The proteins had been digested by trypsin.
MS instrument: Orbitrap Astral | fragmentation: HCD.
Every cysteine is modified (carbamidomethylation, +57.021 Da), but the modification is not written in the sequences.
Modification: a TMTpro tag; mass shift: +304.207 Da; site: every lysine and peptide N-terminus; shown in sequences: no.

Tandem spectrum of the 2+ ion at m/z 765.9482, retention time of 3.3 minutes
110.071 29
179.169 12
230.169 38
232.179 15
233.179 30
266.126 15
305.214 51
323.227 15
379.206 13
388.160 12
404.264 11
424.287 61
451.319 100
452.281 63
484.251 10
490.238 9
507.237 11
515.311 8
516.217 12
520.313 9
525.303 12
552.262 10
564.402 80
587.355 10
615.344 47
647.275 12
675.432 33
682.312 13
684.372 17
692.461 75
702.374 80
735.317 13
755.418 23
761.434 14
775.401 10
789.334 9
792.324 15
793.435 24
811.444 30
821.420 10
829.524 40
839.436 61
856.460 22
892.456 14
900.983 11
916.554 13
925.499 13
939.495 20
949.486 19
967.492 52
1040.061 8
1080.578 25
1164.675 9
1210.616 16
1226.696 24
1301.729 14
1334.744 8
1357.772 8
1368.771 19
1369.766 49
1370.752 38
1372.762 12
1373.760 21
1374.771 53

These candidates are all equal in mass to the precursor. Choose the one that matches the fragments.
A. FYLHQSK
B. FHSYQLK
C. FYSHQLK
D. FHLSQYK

Pick C, FYSHQLK.

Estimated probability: 0.99
What each peak is: 451.319 y1, 564.402 y2, 702.374 b3, 692.461 y3, 452.281 b1, 424.287 a1, 839.436 b4, 967.492 b5, 305.214 tag ion, 615.344 b2, 829.524 y4, 675.432 y3-NH3, 811.444 a4, 110.071 immonium H, 1080.578 b6, 939.495 a5, 949.486 b5-H2O, 684.372 b3-H2O, 266.126 internal HQ, 379.206 internal HQL, 916.554 y5, 516.217 internal YSHQ, 388.160 internal YSH, 587.355 a2, 484.251 b5++, 821.420 b4-H2O